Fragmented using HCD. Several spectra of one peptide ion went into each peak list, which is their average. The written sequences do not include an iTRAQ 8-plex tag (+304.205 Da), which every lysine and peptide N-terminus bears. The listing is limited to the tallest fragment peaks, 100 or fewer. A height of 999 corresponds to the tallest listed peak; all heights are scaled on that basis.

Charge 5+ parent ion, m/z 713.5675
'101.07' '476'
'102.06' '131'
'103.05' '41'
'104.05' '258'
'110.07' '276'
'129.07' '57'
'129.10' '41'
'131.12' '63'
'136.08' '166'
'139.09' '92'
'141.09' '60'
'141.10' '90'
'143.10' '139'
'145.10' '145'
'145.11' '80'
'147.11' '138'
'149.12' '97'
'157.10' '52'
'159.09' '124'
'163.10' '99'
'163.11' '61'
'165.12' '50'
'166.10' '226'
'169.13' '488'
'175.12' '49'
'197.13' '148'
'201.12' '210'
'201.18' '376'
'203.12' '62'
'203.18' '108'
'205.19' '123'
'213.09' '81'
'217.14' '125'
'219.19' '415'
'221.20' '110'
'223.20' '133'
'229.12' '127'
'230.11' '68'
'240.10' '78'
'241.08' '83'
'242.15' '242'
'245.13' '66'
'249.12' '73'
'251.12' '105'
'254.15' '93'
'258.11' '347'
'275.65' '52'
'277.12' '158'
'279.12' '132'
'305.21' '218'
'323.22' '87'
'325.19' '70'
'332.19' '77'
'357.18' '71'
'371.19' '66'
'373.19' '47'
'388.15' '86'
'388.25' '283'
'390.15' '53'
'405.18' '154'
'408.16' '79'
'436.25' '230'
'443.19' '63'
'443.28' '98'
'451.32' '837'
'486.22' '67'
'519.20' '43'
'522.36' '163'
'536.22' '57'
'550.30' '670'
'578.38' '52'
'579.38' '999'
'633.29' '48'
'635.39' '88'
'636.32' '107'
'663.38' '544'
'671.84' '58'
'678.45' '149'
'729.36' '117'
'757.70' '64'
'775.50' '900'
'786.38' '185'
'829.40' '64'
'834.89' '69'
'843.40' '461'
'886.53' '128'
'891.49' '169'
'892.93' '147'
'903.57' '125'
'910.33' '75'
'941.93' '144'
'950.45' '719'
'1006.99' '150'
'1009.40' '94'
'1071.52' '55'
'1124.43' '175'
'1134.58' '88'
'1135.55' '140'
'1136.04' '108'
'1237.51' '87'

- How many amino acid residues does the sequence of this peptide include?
  A total of 27 residues.

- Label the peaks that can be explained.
  451.32 -> y1 +K | 522.36 -> y2 +A | 579.38 -> y3 +G | 678.45 -> y4 +V | 775.50 -> y5 +P | 388.25 -> y5^2 | 436.25 -> b1 +M | 550.30 -> b2 +N | 663.38 -> b3 +I | 891.49 -> b5 +IN[+0.9840] | 1134.58 -> b8 +GGE | 636.32 -> b9^2 +H | 671.84 -> b10^2 +A | 729.36 -> b11^2 +D | 786.38 -> b12^2 +N | 843.40 -> b13^2 +N | 892.93 -> b14^2 +V | 950.45 -> b15^2 +D | 1006.99 -> b16^2 +I | 1135.55 -> b18^2 +QE | 886.53 -> y6-NH3 | 834.89 -> b13-NH3^2 | 941.93 -> b15-NH3^2 | 635.39 -> a3 | 129.07 -> int. GA | 129.10 -> int. VG-CO | 157.10 -> int. VG | 169.13 -> int. PV-CO | 197.13 -> int. PV | 201.12 -> int. IN[+0.9840]-CO | 217.14 -> int. MI-CO | 229.12 -> int. IN[+0.9840] | 230.11 -> int. QE-CO | 240.10 -> int. QE-H2O | 242.15 -> int. IQ | 245.13 -> int. MI | 249.12 -> int. EF-CO | 251.12 -> int. FM-CO | 254.15 -> int. PVG | 258.11 -> int. QE | 277.12 -> int. EF | 279.12 -> int. FM | 325.19 -> int. QPV | 357.18 -> int. DIQ | 371.19 -> int. IQE | 373.19 -> int. MIQ | 390.15 -> int. EFM-H2O | 405.18 -> int. QEF | 408.16 -> int. EFM | 443.19 -> int. DNNV | 486.22 -> int. DIQE | 536.22 -> int. QEFM | 101.07 -> imm(Q) | 102.06 -> imm(E) | 104.05 -> imm(M) | 110.07 -> imm(H) | 305.21 -> whole tag | 1136.04 -> b18^2 iso1

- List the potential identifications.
  MNIIN[+0.9840]GGEHADNNVDIQEFMIQPVGAK
Confidence: secure
Runners-up: none

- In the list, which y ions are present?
  y1, y2, y3, y4 and y5.

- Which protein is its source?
  Enolase (eno, P0A6P9), residues 151 to 177.